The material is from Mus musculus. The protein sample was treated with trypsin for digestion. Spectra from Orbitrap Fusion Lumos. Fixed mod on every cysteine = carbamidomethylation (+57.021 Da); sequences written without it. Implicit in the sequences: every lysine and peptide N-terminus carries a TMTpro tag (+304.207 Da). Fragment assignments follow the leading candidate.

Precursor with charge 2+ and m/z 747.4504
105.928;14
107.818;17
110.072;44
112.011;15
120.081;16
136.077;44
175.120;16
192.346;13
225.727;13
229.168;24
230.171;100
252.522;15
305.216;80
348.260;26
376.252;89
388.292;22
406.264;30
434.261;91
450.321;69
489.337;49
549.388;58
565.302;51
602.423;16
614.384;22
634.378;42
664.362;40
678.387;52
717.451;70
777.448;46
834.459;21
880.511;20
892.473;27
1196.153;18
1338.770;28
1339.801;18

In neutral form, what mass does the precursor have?
Neutral mass = 2 × (m/z − 1.00728) = 1492.886 Da.

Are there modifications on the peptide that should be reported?
Negative.

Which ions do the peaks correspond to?
614.38 y2; 777.45 y3; 892.47 y4; 376.25 b1; 489.34 b2; 602.42 b3; 717.45 b4; 880.51 b5; 348.26 a1; 136.08 imm. Y; 305.22 cleaved tag

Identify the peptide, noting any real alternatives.
AILDYYK
Estimated confidence: confident

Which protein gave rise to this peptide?
BTB/POZ domain-containing protein 10 (Btbd10, Q80X66), residues 227 to 233.